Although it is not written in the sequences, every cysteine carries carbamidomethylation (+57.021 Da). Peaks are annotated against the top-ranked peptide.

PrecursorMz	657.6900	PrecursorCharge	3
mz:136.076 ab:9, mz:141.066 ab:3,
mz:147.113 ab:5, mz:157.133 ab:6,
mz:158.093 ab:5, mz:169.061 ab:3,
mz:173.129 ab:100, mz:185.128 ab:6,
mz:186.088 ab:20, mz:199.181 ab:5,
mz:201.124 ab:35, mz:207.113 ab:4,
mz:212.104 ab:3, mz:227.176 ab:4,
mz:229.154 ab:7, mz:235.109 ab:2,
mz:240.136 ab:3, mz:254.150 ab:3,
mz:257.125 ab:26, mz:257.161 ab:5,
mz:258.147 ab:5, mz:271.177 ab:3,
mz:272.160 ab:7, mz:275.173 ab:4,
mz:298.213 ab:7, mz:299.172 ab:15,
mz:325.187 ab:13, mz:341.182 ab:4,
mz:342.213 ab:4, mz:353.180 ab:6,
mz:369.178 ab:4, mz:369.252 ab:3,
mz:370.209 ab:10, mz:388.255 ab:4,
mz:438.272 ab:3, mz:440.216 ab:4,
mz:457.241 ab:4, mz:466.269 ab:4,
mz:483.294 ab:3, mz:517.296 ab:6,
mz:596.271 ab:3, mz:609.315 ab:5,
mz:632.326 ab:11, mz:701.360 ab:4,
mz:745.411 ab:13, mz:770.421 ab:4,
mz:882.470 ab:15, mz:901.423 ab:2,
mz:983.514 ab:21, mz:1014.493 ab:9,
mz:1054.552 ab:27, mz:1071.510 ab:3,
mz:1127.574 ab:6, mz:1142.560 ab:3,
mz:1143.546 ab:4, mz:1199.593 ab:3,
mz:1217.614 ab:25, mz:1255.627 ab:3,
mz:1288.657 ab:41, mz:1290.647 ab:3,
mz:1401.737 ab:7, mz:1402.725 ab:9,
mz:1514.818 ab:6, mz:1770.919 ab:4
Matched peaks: 136.08 [imm. Y], 147.11 [y1], 157.13 [internal-LA-CO], 158.09 [internal-AN-CO], 173.13 [a2], 185.13 [internal-LA], 186.09 [internal-AN], 199.18 [internal-LL-CO], 201.12 [b2], 207.11 [internal-AY-CO], 227.18 [internal-LL], 235.11 [internal-AY], 254.15 [b3-H2O], 257.13 [internal-ANA], 257.16 [y2-H2O], 258.15 [y2-NH3], 272.16 [b3], 275.17 [y2], 298.21 [internal-ALL], 299.17 [internal-LAN], 369.18 [b4-NH3], 369.25 [internal-ALLA], 370.21 [internal-LANA], 388.26 [y3], 440.22 [b5-NH3], 457.24 [b5], 517.30 [y4], 609.32 [y10^2], 632.33 [y5], 745.41 [y6], 882.47 [y7], 983.51 [y8], 1054.55 [y9], 1199.59 [y10-H2O], 1217.61 [y10], 1288.66 [y11], 1401.74 [y12], 1514.82 [y13], 1770.92 [y16]
Top hit: SLANALLAYATHIDELQK (0.99)
Bond coverage: 15 of 17 | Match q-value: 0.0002 | Measured neutral mass: 1970.048 Da | Stretches of unproven order: S1-L2, N4-A5

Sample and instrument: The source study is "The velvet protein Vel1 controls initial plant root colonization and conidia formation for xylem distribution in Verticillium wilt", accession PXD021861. organism=Verticillium dahliae JR2. Conditions of this sample: strain: JR2; material: mycelium; medium: potato dextrose medium; time: 72 h growth; extract: GFP-Trap affinity pull-down. Protease: trypsin. Source instrument: Q Exactive HF. Multiply charged fragments may be listed at their singly charged m/z, since the data were charge-deconvoluted.